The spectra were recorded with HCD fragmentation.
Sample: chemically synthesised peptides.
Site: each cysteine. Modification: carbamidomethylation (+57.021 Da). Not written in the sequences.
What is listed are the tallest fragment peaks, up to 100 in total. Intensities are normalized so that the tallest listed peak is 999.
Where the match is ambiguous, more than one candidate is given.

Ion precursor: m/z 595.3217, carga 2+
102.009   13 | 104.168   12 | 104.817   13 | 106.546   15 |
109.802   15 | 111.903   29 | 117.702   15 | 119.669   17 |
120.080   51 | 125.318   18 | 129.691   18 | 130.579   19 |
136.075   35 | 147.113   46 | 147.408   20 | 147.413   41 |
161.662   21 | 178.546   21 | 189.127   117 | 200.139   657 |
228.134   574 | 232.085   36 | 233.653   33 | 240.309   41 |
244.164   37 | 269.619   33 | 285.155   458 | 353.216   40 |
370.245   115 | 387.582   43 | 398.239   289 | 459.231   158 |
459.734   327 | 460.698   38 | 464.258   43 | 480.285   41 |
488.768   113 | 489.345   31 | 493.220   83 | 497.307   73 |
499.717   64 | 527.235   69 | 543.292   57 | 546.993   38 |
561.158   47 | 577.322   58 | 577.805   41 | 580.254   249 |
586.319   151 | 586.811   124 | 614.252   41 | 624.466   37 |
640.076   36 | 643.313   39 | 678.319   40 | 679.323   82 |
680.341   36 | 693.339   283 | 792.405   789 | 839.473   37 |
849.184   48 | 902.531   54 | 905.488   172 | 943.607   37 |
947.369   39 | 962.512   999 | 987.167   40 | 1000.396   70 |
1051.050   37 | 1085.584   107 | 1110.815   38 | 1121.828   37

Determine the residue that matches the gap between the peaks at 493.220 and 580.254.
The gap comes to 87.034. The residue that fits is serine (S), residue mass 87.032.

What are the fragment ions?
147.113 is y1 +K, 493.220 is y3 +CW, 580.254 is y4 +S, 693.339 is y5 +I, 792.405 is y6 +V, 905.488 is y7 +I, 962.512 is y8 +G, 228.134 is b2 +NL, 285.155 is b3 +G, 398.239 is b4 +I, 497.307 is b5 +V, 480.285 is b5-NH3, 200.139 is a2, 370.245 is a4, 586.319 is prec-H2O^2+, 586.811 is prec-NH3^2+

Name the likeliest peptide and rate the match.
NLGIVISCWK (99%)